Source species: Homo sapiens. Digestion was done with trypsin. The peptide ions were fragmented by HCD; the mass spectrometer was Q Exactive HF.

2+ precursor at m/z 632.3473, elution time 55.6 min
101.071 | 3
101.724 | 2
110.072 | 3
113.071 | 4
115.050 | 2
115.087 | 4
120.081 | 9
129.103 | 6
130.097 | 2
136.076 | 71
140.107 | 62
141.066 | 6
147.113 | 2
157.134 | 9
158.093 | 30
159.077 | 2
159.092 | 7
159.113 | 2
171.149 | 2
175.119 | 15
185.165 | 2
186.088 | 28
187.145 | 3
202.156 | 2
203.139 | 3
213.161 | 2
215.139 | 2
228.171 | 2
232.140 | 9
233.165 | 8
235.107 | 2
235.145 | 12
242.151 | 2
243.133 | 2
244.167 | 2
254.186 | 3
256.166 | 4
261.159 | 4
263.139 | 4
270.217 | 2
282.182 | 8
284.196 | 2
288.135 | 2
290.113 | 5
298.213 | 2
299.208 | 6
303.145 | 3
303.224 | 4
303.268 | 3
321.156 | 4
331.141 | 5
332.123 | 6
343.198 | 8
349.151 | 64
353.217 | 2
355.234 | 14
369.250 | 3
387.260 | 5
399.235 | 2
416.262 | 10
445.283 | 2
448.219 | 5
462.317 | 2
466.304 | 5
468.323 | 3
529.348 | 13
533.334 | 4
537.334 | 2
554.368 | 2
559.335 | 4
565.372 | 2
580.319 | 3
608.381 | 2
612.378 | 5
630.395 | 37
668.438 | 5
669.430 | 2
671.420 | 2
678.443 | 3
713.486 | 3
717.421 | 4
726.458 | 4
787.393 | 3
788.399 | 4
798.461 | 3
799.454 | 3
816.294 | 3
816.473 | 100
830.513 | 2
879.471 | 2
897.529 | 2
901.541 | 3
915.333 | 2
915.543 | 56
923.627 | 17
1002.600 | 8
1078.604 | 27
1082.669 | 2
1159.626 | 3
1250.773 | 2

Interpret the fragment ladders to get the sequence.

The neutral mass is 1262.680 Da for the 2+ precursor at m/z 632.3473.

y ladder as read from the C-terminus, with water plus a proton (19.018) as the base:
y1 175.119: +156.101 = R
y2 232.140: +57.021 = G
y 416.262: +184.122 = a mass that would fit A + L/I
y 529.348: +113.086 = L/I
y 630.395: +101.047 = T
y 816.473: +186.078 = W
y 915.543: +99.070 = V
y 1078.604: +163.061 = Y
What is left from the last y ion to MH+: 185.08 = a mass that would fit A + N, or G + Q

b series | from N-terminus | start H+ (1.007):
b2 186.088: +185.081 = a mass that would fit A + N, or G + Q
b3 349.151: +163.063 = Y
b4 448.219: +99.068 = V

What the steps support is [185.081 Da]YVWTL[184.122 Da]GR; they leave the rest open. Any L could be I.

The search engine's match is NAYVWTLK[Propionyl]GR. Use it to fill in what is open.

- NA: calculated 185.080, observed 185.081
- K[Propionyl]: calculated 184.121, observed 184.122
The whole peptide comes to 1262.677 Da, against 1262.680 measured.

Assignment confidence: fairly confident, 90%
Labelled peaks: y1 175.119, y2 232.140, y3 416.262, y4 529.348, y5 630.395, y6 816.473, y7 915.543, y8 1078.604, b2 186.088, b3 349.151, b4 448.219, y3-NH3 399.235, y5-H2O 612.378, y6-H2O 798.461, y6-NH3 799.454, y7-H2O 897.529, b3-H2O 331.141, b3-NH3 332.123, a2 158.093, a3 321.156, int TL-CO 187.145, int TL 215.139, int AY 235.107, int YV-CO 235.145, int K[Propionyl]G 242.151, int YV 263.139, int LK[Propionyl]-CO 270.217, int WT 288.135, int LK[Propionyl] 298.213, int LK[Propionyl]G 355.234, Y immonium 136.076, W immonium 159.092